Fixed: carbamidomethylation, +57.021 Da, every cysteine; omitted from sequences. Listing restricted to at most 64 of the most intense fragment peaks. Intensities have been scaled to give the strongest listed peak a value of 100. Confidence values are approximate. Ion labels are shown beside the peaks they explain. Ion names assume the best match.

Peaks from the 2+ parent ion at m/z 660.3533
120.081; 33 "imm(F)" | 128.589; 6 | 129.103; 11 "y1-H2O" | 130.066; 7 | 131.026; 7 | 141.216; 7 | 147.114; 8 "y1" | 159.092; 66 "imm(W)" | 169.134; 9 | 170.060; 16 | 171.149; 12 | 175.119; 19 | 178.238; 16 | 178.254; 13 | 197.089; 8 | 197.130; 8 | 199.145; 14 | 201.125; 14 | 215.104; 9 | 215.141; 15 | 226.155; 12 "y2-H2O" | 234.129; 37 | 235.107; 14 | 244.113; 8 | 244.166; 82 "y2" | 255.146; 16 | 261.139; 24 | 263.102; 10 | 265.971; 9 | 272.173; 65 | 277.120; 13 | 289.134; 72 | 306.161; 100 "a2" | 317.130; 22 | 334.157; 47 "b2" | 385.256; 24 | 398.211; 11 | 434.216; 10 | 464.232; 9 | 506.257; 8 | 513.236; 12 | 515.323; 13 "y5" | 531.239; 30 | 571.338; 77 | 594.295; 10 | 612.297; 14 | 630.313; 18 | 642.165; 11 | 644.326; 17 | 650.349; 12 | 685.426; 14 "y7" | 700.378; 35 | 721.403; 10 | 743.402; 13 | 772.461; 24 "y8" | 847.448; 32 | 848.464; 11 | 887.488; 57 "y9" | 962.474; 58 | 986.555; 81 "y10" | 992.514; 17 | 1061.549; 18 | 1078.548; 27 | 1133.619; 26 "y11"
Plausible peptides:
  WFVDSGLSAIPK [0.99]
PTMs: none | Monoisotopic mass: 1318.6921 Da | Error: -0.1 ppm | Explained intensity: 38% | Cleavages seen: 8 of 11 | Protein match: NADP-dependent oxidoreductase domain-containing protein (CELE_Y39G8B.1, Q9NAI5) | Residues: 251-262 | Organism: Caenorhabditis elegans | Observed mass: 1318.692 Da | Order not fixed by the main ion series: G6-L7, S8-I10
Likely also present: VVEQGTSSEVDFEWIPR (3+, m/z 659.99): y1 at 175.119 | b2 at 199.145 | y2 at 272.173 | y3 at 385.256 | y4 at 571.338 | y5 at 700.378 | y6 at 847.448 | y7 at 962.474 | y8 at 1061.549

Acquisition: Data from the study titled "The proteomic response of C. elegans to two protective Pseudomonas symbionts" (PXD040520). Sample from Caenorhabditis elegans. Sample conditions: material: whole body; genotype: wild type; treatment: Escherichia coli OP50 (control); time: 12 h post L4 (young adult); medium: peptone-free medium plates. The peptides result from digestion with trypsin. Recorded with HCD fragmentation (instrument: Orbitrap Fusion Lumos).